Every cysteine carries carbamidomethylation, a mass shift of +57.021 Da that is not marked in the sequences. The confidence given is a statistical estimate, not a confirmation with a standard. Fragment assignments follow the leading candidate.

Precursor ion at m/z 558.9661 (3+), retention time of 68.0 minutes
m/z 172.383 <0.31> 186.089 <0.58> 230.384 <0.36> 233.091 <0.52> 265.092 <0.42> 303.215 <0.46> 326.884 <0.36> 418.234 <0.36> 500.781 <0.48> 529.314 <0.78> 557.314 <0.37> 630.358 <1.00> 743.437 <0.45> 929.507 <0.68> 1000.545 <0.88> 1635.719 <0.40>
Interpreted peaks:
y(2) +KR: 303.215
y(4) +PE: 529.314
y(5) +T: 630.358
y(6) +L: 743.437
y(8) +DA: 929.507
y(9) +A: 1000.545
y(9)^2+: 500.781
y(10)^2+ +L: 557.314
GQ internal: 186.089
Sequence: YNGQVLADALTPEKR, 99%
Modifications: none
Chemical formula: C73H119N21O24
Share of listed intensity explained: 68%
Backbone bonds with an ion: 7 of 14
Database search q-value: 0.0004
Protein's organism: Hypsibius exemplaris

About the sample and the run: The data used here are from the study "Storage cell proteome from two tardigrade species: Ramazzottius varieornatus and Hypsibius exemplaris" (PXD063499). Organisms in this study: Ramazzottius varieornatus and Hypsibius exemplaris. The sample: material: storage cells; treatment: starved 48 h. The sample was digested using trypsin. Acquisition details: instrument Orbitrap Exploris 480, fragmentation HCD.